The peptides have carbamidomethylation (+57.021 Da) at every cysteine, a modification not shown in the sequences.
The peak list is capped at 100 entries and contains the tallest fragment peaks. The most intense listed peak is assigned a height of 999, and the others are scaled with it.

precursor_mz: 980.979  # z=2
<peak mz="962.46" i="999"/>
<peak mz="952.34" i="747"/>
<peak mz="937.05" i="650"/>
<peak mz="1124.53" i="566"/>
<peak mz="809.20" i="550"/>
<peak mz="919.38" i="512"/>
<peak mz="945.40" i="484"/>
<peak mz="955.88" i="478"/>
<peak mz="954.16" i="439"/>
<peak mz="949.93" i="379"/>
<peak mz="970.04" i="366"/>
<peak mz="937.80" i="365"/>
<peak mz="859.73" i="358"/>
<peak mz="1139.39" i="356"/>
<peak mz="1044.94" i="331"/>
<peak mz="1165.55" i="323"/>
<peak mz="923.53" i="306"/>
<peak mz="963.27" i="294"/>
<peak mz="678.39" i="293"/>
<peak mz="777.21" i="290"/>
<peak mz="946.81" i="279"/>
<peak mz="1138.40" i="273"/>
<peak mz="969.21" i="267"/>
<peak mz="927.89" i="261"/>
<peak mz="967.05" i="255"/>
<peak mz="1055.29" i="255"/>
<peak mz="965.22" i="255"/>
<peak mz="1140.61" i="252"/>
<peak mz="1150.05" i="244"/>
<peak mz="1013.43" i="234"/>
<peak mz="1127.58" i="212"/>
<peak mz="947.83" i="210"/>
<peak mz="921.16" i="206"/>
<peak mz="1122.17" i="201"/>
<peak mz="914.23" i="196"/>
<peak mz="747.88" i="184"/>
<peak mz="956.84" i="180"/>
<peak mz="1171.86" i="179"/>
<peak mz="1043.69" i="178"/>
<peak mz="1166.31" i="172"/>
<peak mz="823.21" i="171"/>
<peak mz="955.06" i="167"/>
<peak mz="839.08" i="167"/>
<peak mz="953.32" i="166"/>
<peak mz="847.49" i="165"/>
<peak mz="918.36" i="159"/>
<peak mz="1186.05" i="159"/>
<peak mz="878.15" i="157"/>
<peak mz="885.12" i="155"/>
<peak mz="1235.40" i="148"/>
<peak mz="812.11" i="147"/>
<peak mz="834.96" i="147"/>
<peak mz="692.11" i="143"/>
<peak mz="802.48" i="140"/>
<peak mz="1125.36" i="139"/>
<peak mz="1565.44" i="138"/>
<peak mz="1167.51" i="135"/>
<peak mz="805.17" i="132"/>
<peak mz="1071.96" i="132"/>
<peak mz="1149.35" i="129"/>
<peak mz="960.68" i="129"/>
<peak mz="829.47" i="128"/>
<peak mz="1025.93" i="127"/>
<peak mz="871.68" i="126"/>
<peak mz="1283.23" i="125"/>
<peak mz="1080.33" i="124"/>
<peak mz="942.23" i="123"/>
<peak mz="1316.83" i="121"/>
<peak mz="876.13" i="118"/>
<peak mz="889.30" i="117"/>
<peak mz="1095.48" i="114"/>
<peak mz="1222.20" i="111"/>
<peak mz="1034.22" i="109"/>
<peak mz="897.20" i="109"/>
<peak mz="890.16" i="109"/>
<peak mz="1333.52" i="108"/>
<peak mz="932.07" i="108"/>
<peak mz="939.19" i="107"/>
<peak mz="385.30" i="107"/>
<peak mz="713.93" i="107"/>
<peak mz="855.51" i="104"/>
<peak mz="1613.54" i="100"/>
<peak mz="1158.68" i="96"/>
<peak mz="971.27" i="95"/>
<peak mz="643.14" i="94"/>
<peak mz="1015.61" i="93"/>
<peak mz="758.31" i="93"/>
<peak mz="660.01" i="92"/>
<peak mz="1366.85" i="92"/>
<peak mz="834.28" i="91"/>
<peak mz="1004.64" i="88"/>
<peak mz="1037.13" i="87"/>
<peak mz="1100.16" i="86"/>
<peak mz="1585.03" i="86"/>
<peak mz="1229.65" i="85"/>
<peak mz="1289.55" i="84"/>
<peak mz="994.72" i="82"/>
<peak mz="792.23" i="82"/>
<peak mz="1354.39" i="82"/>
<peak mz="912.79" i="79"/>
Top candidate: MYTAENIFTLVSDVETK
Estimated confidence: probable
Molecular formula: C87H137N19O30S | Calculated mass: 1959.9499 Da | Share of listed intensity explained: 12% | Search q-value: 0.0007
Fragment assignments: y7 at 777.21; y10 at 1138.40; y13^2 at 747.88; b7 at 823.21; b8 at 970.04; b6-H2O at 692.11; b7-H2O at 805.17; b8-H2O at 952.34; b8-H2O+i at 953.32

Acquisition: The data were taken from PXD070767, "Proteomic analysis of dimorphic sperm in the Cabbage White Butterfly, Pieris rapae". Material from Pieris rapae rapae was analysed. The sample was digested using trypsin. The fragmentation method was CID, and the measurements were made on Orbitrap Fusion Lumos. Low-resolution MS/MS; allow 0.5 m/z on fragment masses.